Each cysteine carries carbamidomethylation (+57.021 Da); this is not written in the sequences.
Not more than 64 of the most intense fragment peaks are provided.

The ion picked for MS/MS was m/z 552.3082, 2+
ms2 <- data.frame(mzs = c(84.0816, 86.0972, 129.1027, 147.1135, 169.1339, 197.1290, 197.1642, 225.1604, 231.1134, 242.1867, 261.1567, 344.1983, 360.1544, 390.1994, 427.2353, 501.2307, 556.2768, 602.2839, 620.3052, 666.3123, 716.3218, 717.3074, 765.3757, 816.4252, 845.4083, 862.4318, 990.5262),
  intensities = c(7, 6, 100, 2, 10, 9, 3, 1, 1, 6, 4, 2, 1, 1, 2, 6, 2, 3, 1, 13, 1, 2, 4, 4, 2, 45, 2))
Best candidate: IKPVFT(fo)ENK (prob. 0.90)
Mods: formylation on T6
Bond coverage: 7 of 8
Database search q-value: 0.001
Source protein: Biotin carboxylase (SMACR_09567, A0A8S8ZG96)
Species: Sordaria macrospora
Ion assignments:
147.11	y1+
261.16	y2+
390.20	y3+
666.31	y5+
765.38	y6+
862.43	y7+
990.53	y8+
242.19	b2+
129.10	y1-H2O+
501.23	y4-H2O+
845.41	y7-NH3+
225.16	b2-NH3+
344.20	internal PVF
602.28	internal PVFT(fo)E
716.32	internal PVFT(fo)EN
84.08	imm. K-NH3
86.10	imm. L/I

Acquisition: The sample derives from Sordaria macrospora. Sample conditions: material: mycelium; medium: Sordaria Westergaard's medium with 50 nM biotin and 40 mg/L arginine; time: 4 days growth; treatment: biotin boost 10 µM, 30 min; extract: biotin affinity purification (Strep-Tactin). Protein digestion was performed with trypsin. Spectra were acquired on Q Exactive HF. Where isotope peaks gave a fragment's charge, it was converted to its singly charged m/z.